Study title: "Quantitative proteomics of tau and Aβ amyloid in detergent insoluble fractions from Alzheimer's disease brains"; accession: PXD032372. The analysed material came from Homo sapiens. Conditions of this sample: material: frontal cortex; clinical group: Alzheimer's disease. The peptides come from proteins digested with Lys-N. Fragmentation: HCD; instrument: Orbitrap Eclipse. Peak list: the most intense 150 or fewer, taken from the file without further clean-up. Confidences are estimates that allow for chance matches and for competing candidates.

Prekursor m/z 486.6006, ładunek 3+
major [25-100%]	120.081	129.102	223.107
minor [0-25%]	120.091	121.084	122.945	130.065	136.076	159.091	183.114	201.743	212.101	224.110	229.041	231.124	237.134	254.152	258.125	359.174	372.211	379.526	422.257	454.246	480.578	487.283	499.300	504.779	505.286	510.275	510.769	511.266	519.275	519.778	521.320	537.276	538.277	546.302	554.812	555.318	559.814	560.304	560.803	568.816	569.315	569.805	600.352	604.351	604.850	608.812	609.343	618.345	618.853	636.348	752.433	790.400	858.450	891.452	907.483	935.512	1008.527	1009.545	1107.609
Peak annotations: y2 +FG (223.107) | y7^2+ (372.211) | y8 +D (858.450) | b5 (600.352) | b9^2+ (519.275) | b10^2+ +V (568.816) | b11^2+ +V (618.345) | b9-18^2+ (510.275) | b9-17^2+ (510.769) | b10-18^2+ (559.814) | b10-17^2+ (560.304) | b11-18^2+ (609.343) | int HV (237.134) | int AW (258.125) | int TAW (359.174) | F immonium (120.081) | W immonium (159.091) | F immonium isotope (121.084) | y2 isotope (224.110) | b9-17^2+ isotope (511.266) | b9^2+ isotope (519.778) | b10-17^2+ isotope (560.803) | b10^2+ isotope (569.315) | b11^2+ isotope (618.853)
Assignment: KTAWLDGKHVVFG (confidence 90%)
Precursor error: -1.9 ppm; Explained intensity: 52%; From protein: Peptidyl-prolyl cis-trans isomerase B (PPIB, P23284); Position in protein: 158-170; Species: Homo sapiens; Precursor neutral mass: 1456.780 Da; Residues the ladder does not order: K1-L5, G7-H9, F12-G13